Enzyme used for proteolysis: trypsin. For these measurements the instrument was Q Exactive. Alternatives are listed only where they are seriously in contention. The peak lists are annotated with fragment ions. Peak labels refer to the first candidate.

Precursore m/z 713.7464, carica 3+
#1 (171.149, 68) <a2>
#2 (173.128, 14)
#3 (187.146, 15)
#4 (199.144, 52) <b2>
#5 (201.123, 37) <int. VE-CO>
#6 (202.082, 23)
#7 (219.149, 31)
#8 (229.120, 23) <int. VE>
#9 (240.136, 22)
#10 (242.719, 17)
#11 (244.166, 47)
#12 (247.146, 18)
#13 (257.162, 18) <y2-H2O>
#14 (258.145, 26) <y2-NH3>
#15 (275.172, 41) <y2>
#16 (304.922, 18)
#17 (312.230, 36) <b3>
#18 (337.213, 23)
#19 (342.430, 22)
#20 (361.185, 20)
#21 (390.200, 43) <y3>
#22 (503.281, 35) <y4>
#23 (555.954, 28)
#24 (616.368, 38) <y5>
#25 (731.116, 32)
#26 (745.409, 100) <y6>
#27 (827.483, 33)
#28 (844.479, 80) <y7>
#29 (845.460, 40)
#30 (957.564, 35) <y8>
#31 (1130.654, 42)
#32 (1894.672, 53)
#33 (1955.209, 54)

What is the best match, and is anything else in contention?
- VVLVDNKELATIVEIIDQK: very high

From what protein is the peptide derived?
Large ribosomal subunit protein eL14 (RPL14, A0A1D8PFL9), residues 18 to 36.

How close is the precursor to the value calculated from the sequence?
The error is -1.2 ppm relative to the theoretical m/z of 713.7472.

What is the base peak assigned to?
The m/z 745.409 peak is y6, meaning the last 6 residues (EIIDQK), charge 1+.

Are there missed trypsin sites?
missed=1; after K7.